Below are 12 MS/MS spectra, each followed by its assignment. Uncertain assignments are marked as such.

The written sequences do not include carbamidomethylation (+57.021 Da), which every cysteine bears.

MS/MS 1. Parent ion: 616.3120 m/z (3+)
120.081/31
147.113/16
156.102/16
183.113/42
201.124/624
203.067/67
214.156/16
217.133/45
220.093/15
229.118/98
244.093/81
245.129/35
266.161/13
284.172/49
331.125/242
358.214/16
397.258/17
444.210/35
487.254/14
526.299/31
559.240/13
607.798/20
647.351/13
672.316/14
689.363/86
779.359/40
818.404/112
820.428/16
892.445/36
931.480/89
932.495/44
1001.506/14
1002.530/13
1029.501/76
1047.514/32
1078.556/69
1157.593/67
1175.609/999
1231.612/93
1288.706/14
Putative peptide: DISDQLPFLEYELHK (confidence 0.50) / DLSDQLPFLEYELHK (confidence 0.50)
Leucine and isoleucine cannot be told apart here.
Identified fragments (first sequence): 1175.609 [y9], 201.124 [a2], 331.125 [internal-SDQ], 818.404 [y6], 229.118 [b2], 931.480 [y7], 689.363 [y5], 244.093 [internal-DQ], 1078.556 [y8], 203.067 [internal-SD], 1157.593 [y9-H2O], 284.172 [y2], 217.133 [internal-PF-CO], 779.359 [internal-PFLEYE], 245.129 [internal-PF], 444.210 [internal-ISDQ], 526.299 [y4], 120.081 [Imm-F], 397.258 [y3], 358.214 [internal-LPF], 147.113 [y1], 1288.706 [y10], 487.254 [internal-PFLE], 672.316 [b6], 266.161 [y2-H2O], 559.240 [b5]

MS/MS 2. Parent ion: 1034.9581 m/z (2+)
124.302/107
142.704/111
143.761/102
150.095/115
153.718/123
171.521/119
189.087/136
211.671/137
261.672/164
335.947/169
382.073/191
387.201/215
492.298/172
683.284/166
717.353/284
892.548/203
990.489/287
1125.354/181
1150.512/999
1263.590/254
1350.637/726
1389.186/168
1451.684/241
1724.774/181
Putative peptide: SEQGDTTSICSSVTTQPDR (confidence 0.90)
Matched intensity: 60%
Stretches of unproven order: S1-Q3, G4-T6, S11-V13, T14-Q16, P17-R19
Identified fragments: 1150.512 [y10], 1350.637 [y12], 990.489 [y9], 717.353 [y6], 1263.590 [y11], 1451.684 [y13], 387.201 [y3], 1724.774 [y16], 189.087 [a2]

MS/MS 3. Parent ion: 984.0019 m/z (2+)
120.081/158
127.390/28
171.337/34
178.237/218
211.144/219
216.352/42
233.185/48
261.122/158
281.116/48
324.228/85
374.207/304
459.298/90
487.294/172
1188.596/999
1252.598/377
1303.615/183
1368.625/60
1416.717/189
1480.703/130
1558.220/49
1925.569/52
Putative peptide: YPLIIDPSGQATEFIM[Oxidation]R (confidence 0.90)
Matched intensity: 73%
Stretches of unproven order: Y1-P2, I5-D6, P7-R17
Identified fragments: 1188.596 [y11-CH4SO], 1252.598 [y11], 374.207 [b3], 1416.717 [y13-CH4SO], 487.294 [b4], 261.122 [b2], 120.081 [Imm-F], 1480.703 [y13], 459.298 [a4], 324.228 [internal-PLI]

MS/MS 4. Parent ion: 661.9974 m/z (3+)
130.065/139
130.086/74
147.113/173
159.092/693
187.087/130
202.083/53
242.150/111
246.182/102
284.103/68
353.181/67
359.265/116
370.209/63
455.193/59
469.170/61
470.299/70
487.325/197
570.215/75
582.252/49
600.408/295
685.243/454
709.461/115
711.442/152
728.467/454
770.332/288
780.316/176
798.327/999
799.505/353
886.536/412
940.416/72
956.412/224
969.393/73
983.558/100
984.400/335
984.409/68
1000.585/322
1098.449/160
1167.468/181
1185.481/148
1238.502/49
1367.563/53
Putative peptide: SETHDDLWNSAQIQLVK (confidence 0.99)
Matched intensity: 87%
Stretches of unproven order: S1-H4
Identified fragments: 798.327 [b7], 159.092 [Imm-W], 685.243 [b6], 728.467 [y6], 886.536 [y8], 799.505 [y7], 1000.585 [y9], 600.408 [y5], 770.332 [a7], 956.412 [a8], 487.325 [y4], 1167.468 [b10-H2O], 780.316 [b7-H2O], 147.113 [y1], 1098.449 [b9], 711.442 [y6-NH3], 1185.481 [b10], 359.265 [y3], 242.150 [internal-QI], 246.182 [y2], 983.558 [y9-NH3], 570.215 [b5], 130.086 [y1-NH3], 470.299 [y4-NH3], 984.409 [b8], 370.209 [internal-QIQ], 469.170 [internal-THDD], 455.193 [b4], 202.083 [internal-NS], 1367.563 [b12-NH3], 1238.502 [b11-H2O]

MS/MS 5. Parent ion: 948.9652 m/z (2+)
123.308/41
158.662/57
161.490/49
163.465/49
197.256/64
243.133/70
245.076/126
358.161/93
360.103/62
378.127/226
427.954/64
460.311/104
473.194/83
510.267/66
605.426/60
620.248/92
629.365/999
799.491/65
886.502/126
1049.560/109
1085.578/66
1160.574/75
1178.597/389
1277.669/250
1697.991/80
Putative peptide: FDDELVEYSGLPGASLGK (confidence 0.90)
Matched intensity: 75%
Stretches of unproven order: F1-D3, E4-L5, S9-L11, P12-K18
Identified fragments: 629.365 [y7], 1178.597 [y12], 1277.669 [y13], 378.127 [b3], 245.076 [internal-DE], 886.502 [y10], 1049.560 [y11], 358.161 [internal-DEL], 620.248 [b5], 1160.574 [y12-H2O], 243.133 [internal-EL], 360.103 [internal-DDE]

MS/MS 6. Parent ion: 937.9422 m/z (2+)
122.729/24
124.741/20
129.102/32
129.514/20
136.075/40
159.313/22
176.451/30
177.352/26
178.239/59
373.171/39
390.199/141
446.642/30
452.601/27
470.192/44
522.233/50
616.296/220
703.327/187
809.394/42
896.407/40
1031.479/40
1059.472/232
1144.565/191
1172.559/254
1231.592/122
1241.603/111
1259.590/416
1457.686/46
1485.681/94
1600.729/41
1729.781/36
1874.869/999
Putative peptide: SRYDSISSYISPENEK (confidence 0.90)
Matched intensity: 91%
Stretches of unproven order: S1-D4, S5-S7, P12-E13, N14-K16
Identified fragments: 1874.869 [p], 1259.590 [b11], 1172.559 [b10], 1059.472 [b9], 616.296 [y5], 1144.565 [a10], 703.327 [y6], 390.199 [y3], 1231.592 [a11], 1241.603 [b11-H2O], 1485.681 [b13], 522.233 [b4], 1457.686 [a13], 470.192 [internal-PENE], 809.394 [b7], 136.075 [Imm-Y], 1031.479 [a9], 896.407 [b8], 373.171 [y3-NH3], 129.102 [y1-H2O]

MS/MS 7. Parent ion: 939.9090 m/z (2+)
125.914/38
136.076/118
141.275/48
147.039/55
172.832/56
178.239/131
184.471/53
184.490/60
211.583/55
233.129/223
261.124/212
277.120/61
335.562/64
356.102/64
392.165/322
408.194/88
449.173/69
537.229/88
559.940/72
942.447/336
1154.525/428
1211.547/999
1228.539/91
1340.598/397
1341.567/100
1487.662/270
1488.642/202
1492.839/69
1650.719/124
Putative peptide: MPYFEGPDANQQYYR (confidence 0.90)
Matched intensity: 73%
Stretches of unproven order: M1-P2, P7-D8, A9-R15
Identified fragments: 1211.547 [y10], 1154.525 [y9], 1340.598 [y11], 942.447 [y7], 392.165 [b3], 1487.662 [y12], 233.129 [internal-PY-CO], 261.124 [internal-PY], 1650.719 [y13], 136.076 [Imm-Y], 408.194 [internal-PYF], 277.120 [internal-FE]

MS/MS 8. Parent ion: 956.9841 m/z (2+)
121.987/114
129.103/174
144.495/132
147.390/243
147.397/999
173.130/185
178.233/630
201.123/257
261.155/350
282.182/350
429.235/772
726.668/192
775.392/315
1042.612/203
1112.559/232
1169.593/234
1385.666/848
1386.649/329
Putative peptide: VTVEVSEGTHVSEQAVNK (confidence 0.90)
Matched intensity: 57%
Stretches of unproven order: V1-T2, V3-E4, S6-E7, T9-V11, S12-V16, N17-K18
Identified fragments: 1385.666 [y13], 429.235 [b4], 261.155 [y2], 282.182 [b3-H2O], 775.392 [y7], 201.123 [b2], 1169.593 [y11], 1112.559 [y10], 173.130 [a2], 129.103 [y1-H2O]

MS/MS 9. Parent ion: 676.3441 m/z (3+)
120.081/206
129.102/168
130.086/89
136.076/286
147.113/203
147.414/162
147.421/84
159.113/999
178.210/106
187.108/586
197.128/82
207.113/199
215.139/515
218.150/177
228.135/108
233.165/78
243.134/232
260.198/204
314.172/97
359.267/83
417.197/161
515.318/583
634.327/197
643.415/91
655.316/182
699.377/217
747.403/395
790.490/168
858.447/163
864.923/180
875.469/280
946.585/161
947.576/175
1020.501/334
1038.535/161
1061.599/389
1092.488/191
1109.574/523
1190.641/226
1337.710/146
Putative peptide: SVLNEM[Oxidation]FEDGVFKPTVAK (confidence 0.99)
Matched intensity: 41%
Stretches of unproven order: S1-V2, L3-M6, D9-F12, P14-T15
Identified fragments: 159.113 [y3^2+], 187.108 [b2], 515.318 [y5], 1061.599 [y10], 1190.641 [y11], 120.081 [Imm-F], 147.113 [y1], 218.150 [y2], 129.102 [y1-H2O], 1337.710 [y12], 228.135 [internal-LN], 643.415 [y6], 130.086 [y1-NH3]

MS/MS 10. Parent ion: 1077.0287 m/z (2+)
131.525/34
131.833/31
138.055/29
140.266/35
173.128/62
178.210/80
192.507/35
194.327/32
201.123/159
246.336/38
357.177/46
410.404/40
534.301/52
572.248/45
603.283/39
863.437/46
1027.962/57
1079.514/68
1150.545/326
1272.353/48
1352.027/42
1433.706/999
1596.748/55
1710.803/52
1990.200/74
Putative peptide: TVLENYPSVASEQNSPVYR (confidence 0.90)
Matched intensity: 74%
Stretches of unproven order: T1-V2, L3-E4, P7-V9, S11-E12, Q13-S15, P16-R19
Identified fragments: 1433.706 [y13], 1150.545 [y10], 201.123 [b2], 1079.514 [y9], 173.128 [a2], 1596.748 [y14], 534.301 [y4], 1710.803 [y15], 357.177 [internal-LEN], 863.437 [y7]

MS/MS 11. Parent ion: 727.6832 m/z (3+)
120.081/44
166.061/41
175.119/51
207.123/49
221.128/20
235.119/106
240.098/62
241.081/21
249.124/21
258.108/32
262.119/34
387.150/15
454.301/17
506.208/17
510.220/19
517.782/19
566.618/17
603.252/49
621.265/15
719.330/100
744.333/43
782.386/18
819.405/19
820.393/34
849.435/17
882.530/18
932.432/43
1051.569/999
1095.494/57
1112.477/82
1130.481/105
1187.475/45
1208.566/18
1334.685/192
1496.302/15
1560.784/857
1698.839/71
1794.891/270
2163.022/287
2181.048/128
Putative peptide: EQEPHPEPADPVREFFTR (confidence 0.90)
Matched intensity: 77%
Stretches of unproven order: E1-Q2, P4-H5, P6-E7, P8-D10, P11-T17
Identified fragments: 1051.569 [y8], 1560.784 [y13], 1794.891 [y15], 1334.685 [y11], 2181.048 [p], 235.119 [internal-PH], 1130.481 [b10], 1112.477 [b10-H2O], 240.098 [b2-H2O], 175.119 [y1], 603.252 [b5-H2O], 207.123 [internal-PH-CO], 120.081 [Imm-F], 258.108 [b2], 241.081 [b2-NH3], 249.124 [internal-FT], 221.128 [internal-FT-CO], 510.220 [internal-PEPAD], 621.265 [b5], 387.150 [b3]

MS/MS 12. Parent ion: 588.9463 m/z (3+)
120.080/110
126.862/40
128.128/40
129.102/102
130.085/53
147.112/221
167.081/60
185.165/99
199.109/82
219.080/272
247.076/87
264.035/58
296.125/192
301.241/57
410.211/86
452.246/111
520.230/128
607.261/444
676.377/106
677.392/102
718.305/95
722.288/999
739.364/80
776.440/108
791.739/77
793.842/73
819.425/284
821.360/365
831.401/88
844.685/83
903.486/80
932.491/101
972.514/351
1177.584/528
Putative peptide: LTENEMLLVDSGCQR (confidence 0.90)
Matched intensity: 37%
Stretches of unproven order: L1-M6, G12-R15
Identified fragments: 722.288 [y6], 607.261 [y5], 821.360 [y7], 520.230 [y4], 718.305 [b6], 831.401 [b7]

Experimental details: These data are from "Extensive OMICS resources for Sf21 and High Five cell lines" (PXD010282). Species in the dataset: Spodoptera frugiperda and Trichoplusia ni. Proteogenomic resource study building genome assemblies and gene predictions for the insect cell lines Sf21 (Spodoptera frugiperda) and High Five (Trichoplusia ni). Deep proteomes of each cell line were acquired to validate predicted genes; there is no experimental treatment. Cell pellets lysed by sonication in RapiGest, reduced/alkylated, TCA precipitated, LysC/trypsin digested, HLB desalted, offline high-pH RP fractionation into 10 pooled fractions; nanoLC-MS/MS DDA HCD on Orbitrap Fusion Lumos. Protein digestion was performed with trypsin. Processing: isotope clusters collapsed and converted to charge 1; other peaks left as measured.